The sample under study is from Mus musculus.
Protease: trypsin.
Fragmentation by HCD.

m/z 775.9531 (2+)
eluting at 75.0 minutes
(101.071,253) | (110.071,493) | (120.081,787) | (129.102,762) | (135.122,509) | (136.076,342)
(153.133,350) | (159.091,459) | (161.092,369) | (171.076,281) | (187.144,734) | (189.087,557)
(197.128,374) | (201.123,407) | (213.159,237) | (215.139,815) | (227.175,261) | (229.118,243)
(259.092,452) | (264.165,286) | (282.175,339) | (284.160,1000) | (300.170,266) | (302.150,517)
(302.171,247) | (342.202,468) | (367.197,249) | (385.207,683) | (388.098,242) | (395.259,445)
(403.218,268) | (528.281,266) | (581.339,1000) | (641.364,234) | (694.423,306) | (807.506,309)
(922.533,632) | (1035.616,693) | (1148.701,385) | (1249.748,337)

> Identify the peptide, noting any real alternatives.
{"TSLTLLDLIWLEK[Label:13C(6)]": "fairly high, 90%"}

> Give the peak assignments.
y1-H2O (135.122); y1 (153.133); imm. W (159.091); a2 (161.092); b2-H2O (171.076); internal LT-CO (187.144); b2 (189.087); internal LT-H2O (197.128); internal SL (201.123); internal LT (215.139); internal LL (227.175); internal LD (229.118); y2-H2O (264.165); y2 (282.175); b3-H2O (284.160); internal IW (300.170); b3 (302.171); internal LLD (342.202); b4-H2O (385.207); y3 (395.259); b4 (403.218); internal DLIW (528.281); y4 (581.339); y5 (694.423); y6 (807.506); y7 (922.533); y8 (1035.616); y9 (1148.701); y10 (1249.748)